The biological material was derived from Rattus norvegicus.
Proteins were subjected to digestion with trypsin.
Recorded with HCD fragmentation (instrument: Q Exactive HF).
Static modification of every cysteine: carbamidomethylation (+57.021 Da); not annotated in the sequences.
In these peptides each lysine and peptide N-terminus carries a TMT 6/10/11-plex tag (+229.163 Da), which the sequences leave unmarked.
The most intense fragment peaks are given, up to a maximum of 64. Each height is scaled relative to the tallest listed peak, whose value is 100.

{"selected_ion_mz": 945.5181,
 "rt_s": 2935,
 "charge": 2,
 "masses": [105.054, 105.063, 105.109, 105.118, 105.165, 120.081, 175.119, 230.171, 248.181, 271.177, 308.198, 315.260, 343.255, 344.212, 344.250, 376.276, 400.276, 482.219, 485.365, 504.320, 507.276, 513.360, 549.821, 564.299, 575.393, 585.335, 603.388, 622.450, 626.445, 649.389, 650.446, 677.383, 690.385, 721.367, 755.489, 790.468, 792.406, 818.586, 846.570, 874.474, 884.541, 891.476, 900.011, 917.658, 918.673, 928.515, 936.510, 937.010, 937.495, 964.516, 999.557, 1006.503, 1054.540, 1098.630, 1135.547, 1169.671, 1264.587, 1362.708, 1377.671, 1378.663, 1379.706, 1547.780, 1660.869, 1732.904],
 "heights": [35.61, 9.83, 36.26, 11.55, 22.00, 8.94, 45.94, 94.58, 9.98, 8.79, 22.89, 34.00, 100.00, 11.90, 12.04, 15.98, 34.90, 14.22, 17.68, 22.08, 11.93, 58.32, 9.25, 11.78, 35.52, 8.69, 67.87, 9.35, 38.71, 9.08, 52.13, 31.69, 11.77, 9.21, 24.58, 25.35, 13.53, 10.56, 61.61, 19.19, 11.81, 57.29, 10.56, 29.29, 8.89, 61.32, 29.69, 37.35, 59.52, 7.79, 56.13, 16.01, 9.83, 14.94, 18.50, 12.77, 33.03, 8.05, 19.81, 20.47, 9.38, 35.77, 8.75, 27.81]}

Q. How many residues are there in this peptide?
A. 15 amino acid residues.

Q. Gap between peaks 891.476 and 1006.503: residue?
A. With a residue mass of 115.027, aspartate (D) matches the gap of 115.027.

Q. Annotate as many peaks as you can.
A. 175.12 y1 +R, 721.37 y6, 792.41 y7 +A, 891.48 y8 +V, 1006.50 y9 +D, 1135.55 y10 +E, 1264.59 y11 +E, 1377.67 y12 +I, 1547.78 y14 +GL, 343.26 b1 +L, 400.28 b2 +G, 513.36 b3 +L, 626.45 b4 +I, 755.49 b5 +E, 884.54 b6 +E, 999.56 b7 +D, 1098.63 b8 +V, 1169.67 b9 +A, 271.18 y2-NH3, 315.26 a1, 485.37 a3, 936.51 p-H2O(2+), 937.01 p-NH3(2+), 230.17 tag ion, 1378.66 y12 isotope

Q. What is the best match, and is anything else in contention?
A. LGLIEEDVASSCVLR (secure, 99%)

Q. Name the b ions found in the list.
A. b1, b2, b3, b4, b5, b6, b7, b8 and b9.